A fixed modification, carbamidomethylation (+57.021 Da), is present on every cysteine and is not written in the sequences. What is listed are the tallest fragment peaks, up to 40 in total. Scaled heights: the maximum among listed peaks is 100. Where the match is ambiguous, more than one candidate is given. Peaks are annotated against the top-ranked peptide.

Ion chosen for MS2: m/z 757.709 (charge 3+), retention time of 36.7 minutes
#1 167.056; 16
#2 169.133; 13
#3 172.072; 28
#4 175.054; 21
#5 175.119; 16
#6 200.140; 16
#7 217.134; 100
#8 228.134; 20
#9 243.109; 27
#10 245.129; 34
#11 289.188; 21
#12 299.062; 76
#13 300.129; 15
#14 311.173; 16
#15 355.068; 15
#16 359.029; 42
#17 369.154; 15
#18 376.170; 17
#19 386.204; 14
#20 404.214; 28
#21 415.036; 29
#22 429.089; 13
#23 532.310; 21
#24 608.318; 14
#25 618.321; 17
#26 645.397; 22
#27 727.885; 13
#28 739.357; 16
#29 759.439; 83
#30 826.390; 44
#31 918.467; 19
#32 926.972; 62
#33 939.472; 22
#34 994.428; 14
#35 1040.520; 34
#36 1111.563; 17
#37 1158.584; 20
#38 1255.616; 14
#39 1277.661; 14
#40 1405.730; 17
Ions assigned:
926.972  y18(2+)
1040.520  y20-NH3(2+)
404.214  y4
645.397  y6
532.310  y5
175.054  b1
289.188  y3
918.467  y18-NH3(2+)
618.321  y18(3+)
1405.730  y14
200.140  y2-H2O
311.173  internal-PVN
386.204  y4-H2O
1277.661  y12
Candidate peptides:
1. (+43.01)-MPFPVNHGASSEDTLLKDAAK (confidence 90%)
Chemical formula: C98H155N27O33S; Matched intensity: 30%; From protein: Ubiquitin carboxyl-terminal hydrolase isozyme L1 (UCHL1, P09936); Neutral mass: 2270.105 Da

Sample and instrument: Source organism: Homo sapiens. Recorded for this sample: material: lung tissue; clinical group: lung squamous cell carcinoma tumor; method: label-free LC-MS/MS, Q Exactive, basic reversed-phase fractionation; fraction: bRPLC fraction 08. The proteins were cleaved with trypsin. The spectra were recorded with HCD fragmentation.